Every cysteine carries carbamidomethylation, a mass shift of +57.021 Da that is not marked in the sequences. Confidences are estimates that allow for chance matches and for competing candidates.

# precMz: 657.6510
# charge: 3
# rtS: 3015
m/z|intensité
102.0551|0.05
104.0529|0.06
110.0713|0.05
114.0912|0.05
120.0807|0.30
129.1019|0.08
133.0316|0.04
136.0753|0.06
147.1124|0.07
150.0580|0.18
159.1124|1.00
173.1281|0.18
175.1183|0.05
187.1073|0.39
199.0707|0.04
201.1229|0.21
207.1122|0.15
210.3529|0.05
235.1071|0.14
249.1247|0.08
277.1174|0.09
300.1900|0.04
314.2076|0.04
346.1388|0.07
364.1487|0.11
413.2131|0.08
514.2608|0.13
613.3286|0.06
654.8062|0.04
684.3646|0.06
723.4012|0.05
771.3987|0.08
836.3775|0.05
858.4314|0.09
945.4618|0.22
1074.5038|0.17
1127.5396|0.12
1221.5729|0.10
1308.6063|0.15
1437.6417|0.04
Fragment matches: a2 = 159.1124; b2 = 187.1073; F immonium = 120.0807; y9 = 945.4618; int. LS = 201.1229; int. LS-CO = 173.1281; y10 = 1074.5038; y3^2 = 207.1122; y12 = 1308.6063; int. SF = 235.1071; y4 = 514.2608; int. SFE = 364.1487; y11 = 1221.5729; int. FE = 277.1174; y8 = 858.4314; y7 = 771.3987; y1-H2O = 129.1019; int. FE-CO = 249.1247; y3 = 413.2131; y1 = 147.1124; int. SFE-H2O = 346.1388; y6 = 684.3646; y5 = 613.3286; y15^2 = 836.3775; E immonium = 102.0551; H immonium = 110.0713; y13 = 1437.6417; y12^2 = 654.8062; b3 = 300.1900
Match: SVLSFESFESSSAVTHEK
ID confidence: confident, 99%
Chemical formula: C86H131N21O32; Calculated monoisotopic mass: 1969.9269 Da; Explained intensity: 85%

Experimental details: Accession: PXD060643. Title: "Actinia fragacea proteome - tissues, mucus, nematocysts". Species: Actinia fragacea. Conditions of this sample: extract: SDT buffer protein extract, trypsin digest. Digestion protease: trypsin. Tandem mass spectra were obtained on Q Exactive HF.